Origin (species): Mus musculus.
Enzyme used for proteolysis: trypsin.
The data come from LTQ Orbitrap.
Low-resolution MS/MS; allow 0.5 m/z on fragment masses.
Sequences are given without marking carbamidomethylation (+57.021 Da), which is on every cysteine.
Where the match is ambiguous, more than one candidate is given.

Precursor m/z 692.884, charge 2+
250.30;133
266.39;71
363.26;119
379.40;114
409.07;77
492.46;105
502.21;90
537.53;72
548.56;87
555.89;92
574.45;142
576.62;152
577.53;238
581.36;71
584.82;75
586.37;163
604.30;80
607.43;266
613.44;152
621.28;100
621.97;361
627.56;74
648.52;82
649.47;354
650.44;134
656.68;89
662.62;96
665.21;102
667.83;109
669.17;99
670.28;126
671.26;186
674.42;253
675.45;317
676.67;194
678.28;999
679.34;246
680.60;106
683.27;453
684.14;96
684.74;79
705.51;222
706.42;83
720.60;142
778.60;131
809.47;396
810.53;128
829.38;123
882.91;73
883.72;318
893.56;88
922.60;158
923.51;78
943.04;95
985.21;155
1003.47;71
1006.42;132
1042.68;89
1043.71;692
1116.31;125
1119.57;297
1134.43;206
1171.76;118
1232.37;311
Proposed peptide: AAAQCYIDLIIK[Label:13C(6)], 0.99
Bond coverage: 9 of 11
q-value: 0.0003
Protein match: Coatomer subunit beta (Copb1, Q9JIF7)
Protein positions: 280-291
Organism: Mus musculus
Observed mass: 1383.753 Da
Peak annotations:
250.30;133 <unassigned>
266.39;71 <y2+>
363.26;119 <unassigned>
379.40;114 <y3+>
409.07;77 <unassigned>
492.46;105 <y4+>
502.21;90 <b5+>
537.53;72 <unassigned>
548.56;87 <unassigned>
555.89;92 <unassigned>
574.45;142 <unassigned>
576.62;152 <unassigned>
577.53;238 <unassigned>
581.36;71 <unassigned>
584.82;75 <unassigned>
586.37;163 <y9++>
604.30;80 <unassigned>
607.43;266 <y5+>
613.44;152 <unassigned>
621.28;100 <unassigned>
621.97;361 <y10++>
627.56;74 <unassigned>
648.52;82 <unassigned>
649.47;354 <unassigned>
650.44;134 <unassigned>
656.68;89 <unassigned>
662.62;96 <unassigned>
665.21;102 <b6+>
667.83;109 <unassigned>
669.17;99 <unassigned>
670.28;126 <unassigned>
671.26;186 <unassigned>
674.42;253 <unassigned>
675.45;317 <unassigned>
676.67;194 <unassigned>
678.28;999 <unassigned>
679.34;246 <unassigned>
680.60;106 <unassigned>
683.27;453 <unassigned>
684.14;96 <unassigned>
684.74;79 <prec-NH3++>
705.51;222 <unassigned>
706.42;83 <unassigned>
720.60;142 <y6+>
778.60;131 <b7+>
809.47;396 <unassigned>
810.53;128 <unassigned>
829.38;123 <unassigned>
882.91;73 <unassigned>
883.72;318 <y7+>
893.56;88 <b8+>
922.60;158 <unassigned>
923.51;78 <unassigned>
943.04;95 <unassigned>
985.21;155 <unassigned>
1003.47;71 <unassigned>
1006.42;132 <b9+>
1042.68;89 <unassigned>
1043.71;692 <y8+>
1116.31;125 <unassigned>
1119.57;297 <b10+>
1134.43;206 <unassigned>
1171.76;118 <y9+>
1232.37;311 <unassigned>